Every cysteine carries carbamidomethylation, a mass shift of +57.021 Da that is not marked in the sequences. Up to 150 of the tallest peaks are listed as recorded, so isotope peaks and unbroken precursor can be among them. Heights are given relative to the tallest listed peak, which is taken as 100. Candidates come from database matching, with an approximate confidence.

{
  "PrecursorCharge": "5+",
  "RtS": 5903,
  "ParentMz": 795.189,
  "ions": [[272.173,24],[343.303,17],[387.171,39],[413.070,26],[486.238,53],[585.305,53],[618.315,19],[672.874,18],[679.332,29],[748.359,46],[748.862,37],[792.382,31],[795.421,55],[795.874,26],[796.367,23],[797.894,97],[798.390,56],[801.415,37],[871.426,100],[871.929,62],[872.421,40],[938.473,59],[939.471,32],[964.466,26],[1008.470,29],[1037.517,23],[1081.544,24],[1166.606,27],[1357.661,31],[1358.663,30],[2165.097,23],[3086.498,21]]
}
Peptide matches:
* [Delta:H(2)C(2)]-VTCVVVDISKDDPEVQFSWFVDDVEVHTAQTQPR	40%
Measured neutral mass: 3970.909 Da
Fragment ions: y2 (272.17) | b3 (387.17) | b4 (486.24) | b5 (585.31) | b12++ (679.33) | y13++ (748.36) | y13++ isotope (748.86) | b14++ (792.38) | y14++ (797.89) | y14++ isotope (798.39) | y7 (801.42) | y15++ (871.43) | y15++ isotope (871.93) | y8 (938.47) | y8 isotope (939.47) | y16++ (964.47) | b12 (1357.66) | b12 isotope (1358.66)

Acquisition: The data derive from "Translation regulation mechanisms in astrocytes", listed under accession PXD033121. Sample origin: Mus musculus. enzyme=trypsin. Fragmentation by HCD; spectra measured on Q Exactive HF.